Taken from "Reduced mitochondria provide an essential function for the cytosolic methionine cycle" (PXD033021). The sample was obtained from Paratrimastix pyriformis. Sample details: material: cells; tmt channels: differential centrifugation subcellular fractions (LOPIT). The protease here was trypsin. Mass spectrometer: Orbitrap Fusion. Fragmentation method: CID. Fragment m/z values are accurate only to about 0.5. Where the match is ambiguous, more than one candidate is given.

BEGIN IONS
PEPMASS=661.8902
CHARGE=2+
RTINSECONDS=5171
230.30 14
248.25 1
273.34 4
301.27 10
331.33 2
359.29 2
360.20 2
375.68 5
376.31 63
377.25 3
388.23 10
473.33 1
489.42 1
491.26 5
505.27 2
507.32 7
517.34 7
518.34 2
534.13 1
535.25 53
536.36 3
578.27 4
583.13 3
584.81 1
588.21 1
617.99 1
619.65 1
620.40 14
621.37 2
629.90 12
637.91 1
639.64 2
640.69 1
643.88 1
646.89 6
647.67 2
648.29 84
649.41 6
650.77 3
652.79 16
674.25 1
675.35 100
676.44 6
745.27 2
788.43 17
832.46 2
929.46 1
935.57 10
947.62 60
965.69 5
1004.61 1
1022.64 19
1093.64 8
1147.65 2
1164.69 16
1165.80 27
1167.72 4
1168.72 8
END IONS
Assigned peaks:
376.31 y1 +K(+229.16)
491.26 y2 +D
578.27 y3 +S
675.35 y4 +P
788.43 y5 +I
935.57 y6 +F
1022.64 y7 +S
301.27 b1 +(+229.16)-A
388.23 b2 +S
535.25 b3 +F
648.29 b4 +I
832.46 b6 +PS
947.62 b7 +D
359.29 y1-NH3
517.34 b3-H2O
273.34 a1
507.32 a3
620.40 a4
652.79 prec-H2O++
377.25 y1 13C
518.34 b3-H2O 13C
536.36 b3 13C
649.41 b4 13C
676.44 y4 13C
Suggested sequence: (+229.16)-ASFIPSDK(+229.16) (prob. 99%)
Theoretical neutral mass: 1321.7647 Da; Error: +0.8 ppm; Backbone bonds with an ion: 7 of 7; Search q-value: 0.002; Source protein: protein disulfide-isomerase (PAPYR_5846, A0ABQ8UI21); Protein positions: 184-191; Species: Paratrimastix pyriformis; Observed mass: 1321.766 Da; Peptide ends: one end was not made by the enzyme; Residues the ladder does not order: none